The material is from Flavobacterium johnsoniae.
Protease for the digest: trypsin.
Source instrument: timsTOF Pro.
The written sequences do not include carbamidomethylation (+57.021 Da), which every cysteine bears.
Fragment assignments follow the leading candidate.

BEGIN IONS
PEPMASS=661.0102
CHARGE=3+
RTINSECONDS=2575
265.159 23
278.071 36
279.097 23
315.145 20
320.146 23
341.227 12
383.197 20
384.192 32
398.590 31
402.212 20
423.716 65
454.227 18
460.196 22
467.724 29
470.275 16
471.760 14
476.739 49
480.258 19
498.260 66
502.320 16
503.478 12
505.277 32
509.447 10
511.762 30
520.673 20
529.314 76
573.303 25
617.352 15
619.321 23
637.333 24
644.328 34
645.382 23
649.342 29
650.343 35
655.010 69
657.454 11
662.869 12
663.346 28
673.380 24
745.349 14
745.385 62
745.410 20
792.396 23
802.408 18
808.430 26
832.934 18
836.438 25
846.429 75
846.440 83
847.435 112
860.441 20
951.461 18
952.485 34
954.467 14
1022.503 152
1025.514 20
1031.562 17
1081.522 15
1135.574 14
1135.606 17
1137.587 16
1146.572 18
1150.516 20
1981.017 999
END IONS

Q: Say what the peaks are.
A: 265.16 y4++, 383.20 y3-H2O, 384.19 y3-NH3, 423.72 y7++, 467.72 b8-NH3++, 480.26 y8++, 502.32 b4, 511.76 b9++, 529.31 y4, 573.30 y10++, 644.33 y5, 645.38 a6, 655.01 parent-H2O+++, 673.38 b6, 745.39 y6, 836.44 b7, 846.43 y7, 951.46 b8, 1022.50 b9, 1135.57 b10, 1981.02 parent

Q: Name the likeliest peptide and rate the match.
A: FRVVNGYDAITTDKPER
Certainty: almost certain, 99%

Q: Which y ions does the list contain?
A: y4, y5, y6, y7, y8 and y10.